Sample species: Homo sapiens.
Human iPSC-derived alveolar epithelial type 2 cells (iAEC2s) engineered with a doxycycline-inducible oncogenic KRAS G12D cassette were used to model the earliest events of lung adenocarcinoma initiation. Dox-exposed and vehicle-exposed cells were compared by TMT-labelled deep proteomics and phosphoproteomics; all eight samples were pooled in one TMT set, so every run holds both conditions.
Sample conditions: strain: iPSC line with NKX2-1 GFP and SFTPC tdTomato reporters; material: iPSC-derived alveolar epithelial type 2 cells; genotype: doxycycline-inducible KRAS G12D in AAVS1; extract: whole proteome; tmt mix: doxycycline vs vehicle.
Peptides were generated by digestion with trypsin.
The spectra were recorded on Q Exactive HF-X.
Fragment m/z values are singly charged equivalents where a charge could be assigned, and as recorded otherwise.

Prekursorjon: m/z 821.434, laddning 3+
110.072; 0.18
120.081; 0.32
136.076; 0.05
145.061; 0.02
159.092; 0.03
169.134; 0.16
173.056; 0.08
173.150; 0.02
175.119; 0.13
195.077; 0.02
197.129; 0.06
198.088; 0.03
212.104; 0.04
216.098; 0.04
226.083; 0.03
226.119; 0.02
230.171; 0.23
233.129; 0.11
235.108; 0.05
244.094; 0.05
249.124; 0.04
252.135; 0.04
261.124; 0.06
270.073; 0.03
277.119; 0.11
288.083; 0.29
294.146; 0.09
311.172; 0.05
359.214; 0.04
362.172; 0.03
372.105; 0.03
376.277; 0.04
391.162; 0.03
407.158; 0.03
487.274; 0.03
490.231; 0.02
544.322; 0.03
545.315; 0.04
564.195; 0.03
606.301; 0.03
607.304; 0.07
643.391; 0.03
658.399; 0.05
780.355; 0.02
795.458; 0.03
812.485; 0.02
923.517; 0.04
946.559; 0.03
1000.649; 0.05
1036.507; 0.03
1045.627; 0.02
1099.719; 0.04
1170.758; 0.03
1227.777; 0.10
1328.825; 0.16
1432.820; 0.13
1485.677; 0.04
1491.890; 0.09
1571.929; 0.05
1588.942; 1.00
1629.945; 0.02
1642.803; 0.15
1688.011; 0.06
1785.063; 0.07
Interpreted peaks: {"imm(F)": 120.081, "imm(Y)": 136.076, "a2": 145.061, "int. PV-CO": 169.134, "b2": 173.056, "y1": 175.119, "int. PV": 197.129, "int. NP": 212.104, "int. EN-CO": 216.098, "int. EN-H2O": 226.083, "intact tag": 230.171, "int. PY-CO": 233.129, "int. EN": 244.094, "int. FE-CO": 249.124, "int. PY": 261.124, "b3-H2O": 270.073, "int. FE": 277.119, "b3": 288.083, "int. NPV": 311.172, "int. PYT": 362.172, "int. FEN": 391.162, "int. PYTGA": 490.231, "y5": 544.322, "b5": 564.195, "y6": 643.391, "y7": 1000.649, "y8": 1099.719, "y9": 1170.758, "y10": 1227.777, "y11": 1328.825, "y12": 1491.890, "y13-NH3": 1571.929, "y13": 1588.942, "y14": 1688.011, "y15": 1785.063}
Assignment: DGDFENPVPYTGAVK(tmt)VGAIQR
Assignment confidence: confident
Modified residues: a TMT 6/10/11-plex tag on K15 | Molecular formula: C107[13C]4H173N28[15N]O34 | Theoretical neutral mass: 2461.2804 Da | Share of listed intensity explained: 73% | Backbone bonds with an ion: 15 of 20 | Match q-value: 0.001 | Protein match: Endoplasmic reticulum resident protein 29 (ERP29, P30040) | Protein positions: 123-143 | Protein's organism: Homo sapiens